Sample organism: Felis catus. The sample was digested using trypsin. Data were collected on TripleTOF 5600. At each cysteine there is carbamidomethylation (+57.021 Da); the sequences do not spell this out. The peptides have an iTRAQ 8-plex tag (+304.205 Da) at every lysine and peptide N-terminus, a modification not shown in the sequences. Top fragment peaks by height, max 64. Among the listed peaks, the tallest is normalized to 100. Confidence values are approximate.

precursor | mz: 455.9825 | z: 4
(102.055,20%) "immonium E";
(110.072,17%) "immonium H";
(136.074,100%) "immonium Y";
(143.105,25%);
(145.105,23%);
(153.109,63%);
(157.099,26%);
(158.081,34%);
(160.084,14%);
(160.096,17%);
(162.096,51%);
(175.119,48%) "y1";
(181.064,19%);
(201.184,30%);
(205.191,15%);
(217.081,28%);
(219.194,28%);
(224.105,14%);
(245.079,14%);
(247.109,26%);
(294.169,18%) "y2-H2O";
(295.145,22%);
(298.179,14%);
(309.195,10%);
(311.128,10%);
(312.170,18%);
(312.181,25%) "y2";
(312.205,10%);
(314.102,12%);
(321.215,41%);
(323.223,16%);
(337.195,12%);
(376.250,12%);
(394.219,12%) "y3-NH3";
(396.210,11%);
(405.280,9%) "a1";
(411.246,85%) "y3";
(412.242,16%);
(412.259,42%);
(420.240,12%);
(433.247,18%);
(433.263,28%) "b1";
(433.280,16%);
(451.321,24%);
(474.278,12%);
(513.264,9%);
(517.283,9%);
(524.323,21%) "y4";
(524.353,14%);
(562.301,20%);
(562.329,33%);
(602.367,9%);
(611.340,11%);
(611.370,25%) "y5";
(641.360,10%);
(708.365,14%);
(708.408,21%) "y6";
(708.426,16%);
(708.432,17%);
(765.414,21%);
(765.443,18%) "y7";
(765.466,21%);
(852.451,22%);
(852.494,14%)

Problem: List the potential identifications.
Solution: QEYDESGPSIVHR
Estimated confidence: almost certain, 99%

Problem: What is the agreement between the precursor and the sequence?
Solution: The m/z should be 455.9825 in theory, so the error is +0.1 ppm.

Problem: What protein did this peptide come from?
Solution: Actin, cytoplasmic 1 (ACTB, A0ABI7WIJ4), residues 360 to 372; it is shared, with other genes numbering 1.

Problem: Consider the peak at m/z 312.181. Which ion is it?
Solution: The ion observed at m/z 312.181 is y2. It represents the last 2 residues (HR), charge 1+.

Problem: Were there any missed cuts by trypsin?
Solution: The peptide contains none.